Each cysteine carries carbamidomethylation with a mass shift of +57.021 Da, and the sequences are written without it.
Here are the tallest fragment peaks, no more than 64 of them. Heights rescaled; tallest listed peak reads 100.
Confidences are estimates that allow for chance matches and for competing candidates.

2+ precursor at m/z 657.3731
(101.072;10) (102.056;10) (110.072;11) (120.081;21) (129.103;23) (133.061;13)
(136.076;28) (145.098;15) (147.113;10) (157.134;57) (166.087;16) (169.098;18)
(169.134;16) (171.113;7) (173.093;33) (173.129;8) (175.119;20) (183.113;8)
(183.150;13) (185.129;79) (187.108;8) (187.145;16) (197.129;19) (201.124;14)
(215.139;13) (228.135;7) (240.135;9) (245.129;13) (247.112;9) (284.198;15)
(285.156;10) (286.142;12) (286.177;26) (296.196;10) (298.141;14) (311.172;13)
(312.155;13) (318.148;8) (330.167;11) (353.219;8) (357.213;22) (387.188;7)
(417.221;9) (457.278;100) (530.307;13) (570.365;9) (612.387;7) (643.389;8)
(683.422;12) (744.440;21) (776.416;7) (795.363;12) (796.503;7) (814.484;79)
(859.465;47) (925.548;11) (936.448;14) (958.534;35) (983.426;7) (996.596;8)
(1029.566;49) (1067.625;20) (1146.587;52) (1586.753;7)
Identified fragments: y1 (147.11) | y5 (457.28) | y6 (570.37) | y8 (814.48) | b2 (185.13) | b3 (284.20) | y1-H2O (129.10) | y2-NH3 (201.12) | b4-H2O (353.22) | a2 (157.13) | int. PAA (240.14) | int. PAAA (311.17) | imm E (102.06) | imm F (120.08)
Suggested sequence: AIVSEPFIPAAAK, probability 90%
Molecular formula: C62H100N14O17
Theoretical neutral mass: 1312.7391 Da
Error: -5.7 ppm
Bond coverage: 6 of 12
Organism: Streptomyces rimosus
Observed mass: 1312.732 Da

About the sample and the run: Material from Streptomyces rimosus subsp. rimosus was analysed. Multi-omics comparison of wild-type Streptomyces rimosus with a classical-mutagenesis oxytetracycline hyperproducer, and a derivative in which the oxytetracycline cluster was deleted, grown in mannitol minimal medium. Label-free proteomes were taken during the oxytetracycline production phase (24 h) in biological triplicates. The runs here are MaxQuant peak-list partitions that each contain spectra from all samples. Sample details: material: cells. The peptides come from proteins digested with trypsin. The experiment used Q Exactive HF as its mass spectrometer. Charge deconvolution was applied to those fragments whose charge was readable.